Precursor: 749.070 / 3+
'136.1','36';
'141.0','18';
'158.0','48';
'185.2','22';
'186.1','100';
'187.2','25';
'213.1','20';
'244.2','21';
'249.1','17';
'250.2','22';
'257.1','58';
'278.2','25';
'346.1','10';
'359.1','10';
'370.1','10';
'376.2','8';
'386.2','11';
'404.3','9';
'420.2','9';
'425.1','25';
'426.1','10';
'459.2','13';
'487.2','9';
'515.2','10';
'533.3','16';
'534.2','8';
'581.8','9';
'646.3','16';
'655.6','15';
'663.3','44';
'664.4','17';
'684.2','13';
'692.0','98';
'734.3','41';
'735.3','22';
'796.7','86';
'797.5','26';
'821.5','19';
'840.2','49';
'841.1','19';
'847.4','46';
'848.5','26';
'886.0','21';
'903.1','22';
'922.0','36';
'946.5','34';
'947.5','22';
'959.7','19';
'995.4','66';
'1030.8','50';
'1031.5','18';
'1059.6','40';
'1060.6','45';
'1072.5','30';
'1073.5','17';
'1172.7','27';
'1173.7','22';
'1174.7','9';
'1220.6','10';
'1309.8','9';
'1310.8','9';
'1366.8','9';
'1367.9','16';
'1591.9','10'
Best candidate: NAAFYSPQGHILVLAGFGNLR
Probability: 99%
Mods: none; Elemental formula: C104H157N29O27; Monoisotopic mass: 2244.1804 Da; Matched intensity: 58%; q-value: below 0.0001; Residues whose order the peaks leave open: N1-A2, P7-Q8, G16-F17, G18-R21
Labelled peaks:
'136.1','36' (Imm-Y);
'141.0','18' (none);
'158.0','48' (a2);
'185.2','22' (none);
'186.1','100' (b2);
'187.2','25' (none);
'213.1','20' (none);
'244.2','21' (none);
'249.1','17' (none);
'250.2','22' (none);
'257.1','58' (b3);
'278.2','25' (none);
'346.1','10' (none);
'359.1','10' (none);
'370.1','10' (none);
'376.2','8' (a4 or b7^2+);
'386.2','11' (b4-18);
'404.3','9' (b4);
'420.2','9' (none);
'425.1','25' (none);
'426.1','10' (none);
'459.2','13' (y4);
'487.2','9' (none);
'515.2','10' (none);
'533.3','16' (none);
'534.2','8' (none);
'581.8','9' (none);
'646.3','16' (y6-17);
'655.6','15' (y12^2+);
'663.3','44' (y6);
'664.4','17' (y6 isotope);
'684.2','13' (y13^2+);
'692.0','98' (none);
'734.3','41' (y7);
'735.3','22' (y7 isotope);
'796.7','86' (y15^2+);
'797.5','26' (none);
'821.5','19' (none);
'840.2','49' (y16^2+);
'841.1','19' (none);
'847.4','46' (y8);
'848.5','26' (y8 isotope);
'886.0','21' (none);
'903.1','22' (none);
'922.0','36' (none);
'946.5','34' (y9);
'947.5','22' (y9 isotope);
'959.7','19' (none);
'995.4','66' (y18^2+);
'1030.8','50' (y19^2+);
'1031.5','18' (none);
'1059.6','40' (y10);
'1060.6','45' (none);
'1072.5','30' (none);
'1073.5','17' (none);
'1172.7','27' (y11);
'1173.7','22' (y11 isotope);
'1174.7','9' (none);
'1220.6','10' (none);
'1309.8','9' (y12);
'1310.8','9' (y12 isotope);
'1366.8','9' (y13);
'1367.9','16' (none);
'1591.9','10' (y15)

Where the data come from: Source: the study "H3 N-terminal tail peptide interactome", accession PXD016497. Sample from Xenopus laevis. Experimental condition: material: egg extract; extract: biotinylated H3.3 N-terminal tail peptide pull-down, streptavidin beads. Peptides were produced with trypsin as the protease. Acquisition: HCD on Orbitrap Fusion. Fragments were measured at unit resolution, so match them within 0.5 m/z.